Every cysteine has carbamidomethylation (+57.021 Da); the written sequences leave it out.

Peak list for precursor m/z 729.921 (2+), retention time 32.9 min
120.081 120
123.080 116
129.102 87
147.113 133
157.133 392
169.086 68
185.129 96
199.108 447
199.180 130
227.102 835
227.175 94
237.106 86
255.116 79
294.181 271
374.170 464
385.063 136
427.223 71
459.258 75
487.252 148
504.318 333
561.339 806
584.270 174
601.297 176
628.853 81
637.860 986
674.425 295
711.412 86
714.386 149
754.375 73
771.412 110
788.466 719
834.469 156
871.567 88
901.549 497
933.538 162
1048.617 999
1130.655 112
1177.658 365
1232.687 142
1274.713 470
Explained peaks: 147.113 is y1+ +K; 294.181 is y2+ +F; 504.318 is y4+ +PL; 561.339 is y5+ +G; 674.425 is y6+ +I; 788.466 is y7+ +N; 901.549 is y8+ +L; 1048.617 is y9+ +F; 1177.658 is y10+ +E; 1274.713 is y11+ +P; 637.860 is y11++; 185.129 is b2+ +AI; 129.102 is y1-H2O+; 628.853 is y11-H2O++; 157.133 is a2+; 199.108 is int(PE-CO); 227.102 is int(PE); 374.170 is int(PEF); 487.252 is int(IPEF); 601.297 is int(PEFLN); 714.386 is int(PEFLNI); 120.081 is imm F
First choice: AIPEFLNIGPLFK
Certainty: 0.99
Elemental formula: C72H111N15O17 | Calculated monoisotopic mass: 1457.8282 Da | Source protein: Coatomer subunit gamma-2 (COPG2, Q9UBF2) | Protein's organism: Homo sapiens

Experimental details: The sample originates from Homo sapiens. Sample conditions: run type: fraction series; strain: HEK293; material: cells; fraction: 11. Fragmentation technique: HCD.